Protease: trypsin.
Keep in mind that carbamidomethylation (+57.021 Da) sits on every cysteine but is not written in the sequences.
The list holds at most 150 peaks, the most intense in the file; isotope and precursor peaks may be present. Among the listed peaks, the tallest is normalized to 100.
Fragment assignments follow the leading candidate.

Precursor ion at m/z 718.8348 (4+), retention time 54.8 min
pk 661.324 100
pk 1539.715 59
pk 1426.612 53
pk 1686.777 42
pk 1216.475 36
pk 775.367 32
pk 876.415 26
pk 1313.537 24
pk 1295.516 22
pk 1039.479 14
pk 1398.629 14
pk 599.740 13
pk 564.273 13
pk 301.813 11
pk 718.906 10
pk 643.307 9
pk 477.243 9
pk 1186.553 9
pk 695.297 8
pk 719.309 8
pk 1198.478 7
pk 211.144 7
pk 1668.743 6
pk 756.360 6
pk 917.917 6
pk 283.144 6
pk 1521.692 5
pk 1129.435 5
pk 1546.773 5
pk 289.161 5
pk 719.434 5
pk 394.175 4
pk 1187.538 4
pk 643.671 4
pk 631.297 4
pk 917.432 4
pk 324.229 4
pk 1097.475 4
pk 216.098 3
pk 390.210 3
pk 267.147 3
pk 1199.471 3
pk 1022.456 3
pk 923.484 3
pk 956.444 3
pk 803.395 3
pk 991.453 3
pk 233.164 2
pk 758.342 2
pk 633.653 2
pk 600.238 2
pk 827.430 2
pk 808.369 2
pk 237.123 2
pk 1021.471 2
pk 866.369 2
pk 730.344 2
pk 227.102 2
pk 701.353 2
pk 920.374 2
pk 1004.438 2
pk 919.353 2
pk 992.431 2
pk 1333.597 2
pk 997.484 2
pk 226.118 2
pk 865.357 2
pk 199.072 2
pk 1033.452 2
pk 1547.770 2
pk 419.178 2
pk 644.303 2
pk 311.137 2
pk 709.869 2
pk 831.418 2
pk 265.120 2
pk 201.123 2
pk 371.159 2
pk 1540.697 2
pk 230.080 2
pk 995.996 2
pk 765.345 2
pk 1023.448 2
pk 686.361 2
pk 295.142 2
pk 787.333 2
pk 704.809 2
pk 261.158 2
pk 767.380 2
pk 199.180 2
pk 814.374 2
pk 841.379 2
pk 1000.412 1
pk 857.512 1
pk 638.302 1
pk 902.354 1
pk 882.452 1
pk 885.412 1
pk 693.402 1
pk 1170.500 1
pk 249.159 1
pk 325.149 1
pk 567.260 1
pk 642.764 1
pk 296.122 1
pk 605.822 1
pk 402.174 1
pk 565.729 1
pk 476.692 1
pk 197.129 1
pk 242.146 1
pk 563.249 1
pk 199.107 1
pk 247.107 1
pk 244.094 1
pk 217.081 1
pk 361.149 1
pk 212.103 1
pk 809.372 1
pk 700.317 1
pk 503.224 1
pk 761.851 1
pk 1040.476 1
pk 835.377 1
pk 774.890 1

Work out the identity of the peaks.
199.072 → internal-SE-H2O
211.144 → internal-PI
212.103 → internal-NP
216.098 → internal-TN
217.081 → internal-SE
233.164 → internal-LF-CO
237.123 → a2
247.107 → b2-H2O
261.158 → internal-LF
265.120 → b2
267.147 → internal-FF-CO
283.144 → internal-FY-CO
289.161 → y3
295.142 → internal-FF
311.137 → internal-FY
324.229 → internal-PIL
390.210 → y4
402.174 → b3
477.243 → y5
503.224 → b4
564.273 → y6
599.740 → b11-H2O^2
600.238 → b11-H2O^2 isotope
643.307 → y7-H2O
661.324 → y7
704.809 → b13-H2O^2
758.342 → y8-NH3
775.367 → y8
876.415 → y9
917.432 → b16^2
1000.412 → b9
1021.471 → y10-H2O
1022.456 → y10-NH3
1039.479 → y10
1040.476 → y10 isotope
1097.475 → b19-H2O^2
1129.435 → b10
1186.553 → y11
1198.478 → b11-H2O
1199.471 → b11-H2O isotope
1216.475 → b11
1295.516 → b12-H2O
1313.537 → b12
1333.597 → y12
1398.629 → a13
1426.612 → b13
1521.692 → b14-H2O
1539.715 → b14
1668.743 → b15-H2O
1686.777 → b15

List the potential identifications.
YTHTHSGSEESPILFFYTNPSSTGGR (confidence 99%)